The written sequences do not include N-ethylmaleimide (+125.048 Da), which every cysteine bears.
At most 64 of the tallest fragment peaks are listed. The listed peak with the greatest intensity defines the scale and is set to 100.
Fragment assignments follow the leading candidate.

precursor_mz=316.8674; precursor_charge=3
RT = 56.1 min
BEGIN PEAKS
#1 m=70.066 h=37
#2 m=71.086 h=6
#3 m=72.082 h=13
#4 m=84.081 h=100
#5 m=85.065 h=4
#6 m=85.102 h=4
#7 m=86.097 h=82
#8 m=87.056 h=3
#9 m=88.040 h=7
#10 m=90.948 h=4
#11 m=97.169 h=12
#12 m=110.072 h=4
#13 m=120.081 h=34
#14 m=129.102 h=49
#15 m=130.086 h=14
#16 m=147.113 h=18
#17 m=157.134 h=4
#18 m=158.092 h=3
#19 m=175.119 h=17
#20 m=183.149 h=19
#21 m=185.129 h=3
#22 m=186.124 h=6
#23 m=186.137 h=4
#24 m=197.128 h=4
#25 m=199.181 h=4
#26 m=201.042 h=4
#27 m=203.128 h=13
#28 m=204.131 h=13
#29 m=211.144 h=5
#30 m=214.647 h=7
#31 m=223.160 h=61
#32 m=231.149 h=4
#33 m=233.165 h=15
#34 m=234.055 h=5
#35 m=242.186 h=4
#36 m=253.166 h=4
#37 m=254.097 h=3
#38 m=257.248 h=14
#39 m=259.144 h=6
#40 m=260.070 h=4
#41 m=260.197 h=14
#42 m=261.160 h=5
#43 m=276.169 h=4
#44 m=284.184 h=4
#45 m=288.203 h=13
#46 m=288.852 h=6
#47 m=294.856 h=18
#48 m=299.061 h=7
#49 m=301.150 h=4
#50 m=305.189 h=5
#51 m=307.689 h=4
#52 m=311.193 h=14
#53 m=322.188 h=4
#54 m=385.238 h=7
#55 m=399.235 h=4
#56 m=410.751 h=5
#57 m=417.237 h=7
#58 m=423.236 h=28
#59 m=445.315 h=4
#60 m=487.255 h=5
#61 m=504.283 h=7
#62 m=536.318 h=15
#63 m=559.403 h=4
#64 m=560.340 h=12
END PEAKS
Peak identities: 147.113 (y1+), 260.197 (y2+), 445.315 (y4+), 223.160 (y4++), 560.340 (y5+), 410.751 (y7++), 276.169 (b2+), 504.283 (b4+), 129.102 (y1-H2O+), 130.086 (y1-NH3+), 242.186 (y2-H2O+), 186.137 (y3-NH3++), 214.647 (y4-NH3++), 259.144 (b2-NH3+), 186.124 (b3-H2O++), 487.255 (b4-NH3+), 311.193 (parent-NH3+++), 301.150 (int DGK), 84.081 (Imm-K-NH3), 86.097 (Imm-L/I), 88.040 (Imm-D), 120.081 (Imm-F)
Hits: {"KFLDGKLK": "99%"}
PTMs: none
Precursor mass error: -0.0 ppm
Backbone bonds with an ion: 6 of 7
Protein: Protein disulfide-isomerase (Pdi, P54399)
Residues: 345-352
Organism: Drosophila melanogaster
Precursor neutral mass: 947.580 Da
Order not shown by the fragments: G5-K6

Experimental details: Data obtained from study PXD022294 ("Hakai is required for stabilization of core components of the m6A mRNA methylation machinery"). Species sampled: Drosophila melanogaster. Recorded for this sample: strain: S2R+; material: cells; genotype: control knockdown (lacZ dsRNA). The peptides result from digestion with trypsin. Instrument: Q Exactive Plus, HCD.